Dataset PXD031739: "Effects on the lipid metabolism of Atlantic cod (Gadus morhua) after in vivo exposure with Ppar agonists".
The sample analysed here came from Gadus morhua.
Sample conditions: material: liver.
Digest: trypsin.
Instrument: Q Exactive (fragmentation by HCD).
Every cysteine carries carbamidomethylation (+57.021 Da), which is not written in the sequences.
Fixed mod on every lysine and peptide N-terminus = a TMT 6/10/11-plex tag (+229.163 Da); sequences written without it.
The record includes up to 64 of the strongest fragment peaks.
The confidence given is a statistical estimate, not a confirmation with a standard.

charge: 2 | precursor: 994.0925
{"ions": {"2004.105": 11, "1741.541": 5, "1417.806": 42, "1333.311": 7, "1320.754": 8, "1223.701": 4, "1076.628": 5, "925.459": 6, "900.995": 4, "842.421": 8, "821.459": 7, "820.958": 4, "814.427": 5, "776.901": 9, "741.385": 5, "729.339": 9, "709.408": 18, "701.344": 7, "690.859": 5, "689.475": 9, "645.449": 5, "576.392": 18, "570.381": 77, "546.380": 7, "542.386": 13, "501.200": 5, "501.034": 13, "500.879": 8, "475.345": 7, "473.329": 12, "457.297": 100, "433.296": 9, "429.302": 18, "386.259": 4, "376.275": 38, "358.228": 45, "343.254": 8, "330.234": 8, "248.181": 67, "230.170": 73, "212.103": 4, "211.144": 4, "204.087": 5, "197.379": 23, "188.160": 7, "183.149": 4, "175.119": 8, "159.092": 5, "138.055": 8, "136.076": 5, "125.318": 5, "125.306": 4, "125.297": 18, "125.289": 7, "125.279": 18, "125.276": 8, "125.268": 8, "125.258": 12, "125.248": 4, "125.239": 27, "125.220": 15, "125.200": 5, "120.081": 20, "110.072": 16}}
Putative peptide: QVIPPFCNLLTVK
How sure: 99%
Chemical formula: C87[13C]8H157N19[15N]2O22S
Precursor mass error: -1.9 ppm
Backbone bonds with an ion: 10 of 12
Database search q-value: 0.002
From protein: Importin subunit alpha (KPNA4, A0A8C5A8R2)
Residues: 387-399
Organism: Gadus morhua
Observed mass: 1986.170 Da
Ions assigned:
120.081 F immonium
183.149 internal IP-CO
211.144 internal IP
230.170 intact tag
330.234 a1+
358.228 b1+
376.275 y1+
429.302 a2+
457.297 b2+
475.345 y2+
542.386 a3+
570.381 b3+
576.392 y3+
689.475 y4+
709.408 y10++
729.339 internal PPFCNL
1076.628 y7+
1223.701 y8+
1320.754 y9+
1417.806 y10+